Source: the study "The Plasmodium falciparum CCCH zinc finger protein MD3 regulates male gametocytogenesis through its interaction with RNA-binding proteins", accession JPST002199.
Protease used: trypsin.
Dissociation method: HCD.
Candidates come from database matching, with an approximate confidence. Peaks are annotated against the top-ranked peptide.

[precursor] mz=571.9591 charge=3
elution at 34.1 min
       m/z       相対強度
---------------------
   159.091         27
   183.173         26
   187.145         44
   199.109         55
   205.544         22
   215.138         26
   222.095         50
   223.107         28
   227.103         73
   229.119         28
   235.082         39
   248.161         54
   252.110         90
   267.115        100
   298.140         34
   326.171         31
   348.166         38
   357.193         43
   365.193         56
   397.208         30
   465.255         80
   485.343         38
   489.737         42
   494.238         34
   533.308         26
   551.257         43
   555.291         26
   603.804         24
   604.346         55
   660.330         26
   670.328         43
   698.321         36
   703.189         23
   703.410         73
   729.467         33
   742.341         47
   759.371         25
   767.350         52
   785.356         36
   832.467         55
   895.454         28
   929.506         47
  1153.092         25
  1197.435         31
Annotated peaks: 248.161 = y2 +TK | 533.308 = y4 +WV | 604.346 = y5 +A | 703.410 = y6 +V | 832.467 = y7 +E | 929.506 = y8 +P | 465.255 = y8^2 | 252.110 = b2 +NH | 365.193 = b3 +I | 494.238 = b4 +E | 551.257 = b5 +G | 698.321 = b6 +F | 785.356 = b7 +S | 235.082 = b2-17 | 348.166 = b3-17 | 767.350 = b7-18 | 670.328 = a6 | 199.109 = internal PE-28 | 227.103 = internal PE | 229.119 = internal EV | 326.171 = internal PEV | 357.193 = internal VAW | 397.208 = internal PEVA | 159.091 = imm(W)
Rank 1: NHIEGFSPEVAWVTK, probability 99%
Formula: C79H116N20O23
Monoisotopic mass: 1712.8522 Da
Share of listed intensity explained: 62%
Backbone bonds with an ion: 11 of 14
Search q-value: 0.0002
Neutral mass: 1712.855 Da